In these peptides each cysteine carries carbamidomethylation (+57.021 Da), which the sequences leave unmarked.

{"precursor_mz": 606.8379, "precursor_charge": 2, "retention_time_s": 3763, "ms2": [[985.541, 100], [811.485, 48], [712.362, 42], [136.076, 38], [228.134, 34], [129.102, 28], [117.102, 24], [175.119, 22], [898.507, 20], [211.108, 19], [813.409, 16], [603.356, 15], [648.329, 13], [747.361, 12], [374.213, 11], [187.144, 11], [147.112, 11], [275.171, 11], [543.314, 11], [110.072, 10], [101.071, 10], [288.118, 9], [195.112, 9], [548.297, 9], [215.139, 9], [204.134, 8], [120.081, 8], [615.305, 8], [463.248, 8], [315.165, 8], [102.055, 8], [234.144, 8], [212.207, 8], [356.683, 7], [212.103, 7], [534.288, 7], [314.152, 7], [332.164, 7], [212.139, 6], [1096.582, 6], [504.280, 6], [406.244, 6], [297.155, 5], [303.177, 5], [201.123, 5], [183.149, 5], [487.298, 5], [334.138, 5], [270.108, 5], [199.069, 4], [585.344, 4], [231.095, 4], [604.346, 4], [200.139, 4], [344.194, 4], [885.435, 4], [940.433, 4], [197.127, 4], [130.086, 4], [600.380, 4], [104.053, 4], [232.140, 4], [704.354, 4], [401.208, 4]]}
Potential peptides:
#1 VQSSPNLLAAGR - 99%
Formula: C51H89N17O17; Theoretical neutral mass: 1211.6622 Da; Error: -0.8 ppm; Backbone bonds with an ion: 9 of 11; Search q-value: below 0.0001; Source protein: Sorbin and SH3 domain-containing protein 2 (Sorbs2, Q3UTJ2); Residues the ladder does not order: V1-Q2, P5-N6
Annotation: y10 = 985.541, y8 = 811.485, b2 = 228.134, y1 = 175.119, y9 = 898.507, b2-NH3 = 211.108, y4 = 374.213, immonium Q = 101.071, y11-H2O²⁺ = 548.297, b3 = 315.165, PN internal = 212.103, y11-NH3 = 1096.582, y8²⁺ = 406.244, b3-H2O = 297.155, y3 = 303.177, y5 = 487.298, a2 = 200.139, y6 = 600.380, y2 = 232.140
Likely co-fragmented peptide: ADTLTPPEVDR [z=2] - b3 = 288.118, y5 = 615.305, y6 = 712.362, y7 = 813.409

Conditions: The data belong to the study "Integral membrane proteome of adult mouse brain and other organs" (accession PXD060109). Sample source (organism): Mus musculus. Sample conditions: genotype: wild type; material: forebrain; extract: integral membrane fraction (carbonate-extracted); time: adult. Proteolysis was carried out with trypsin.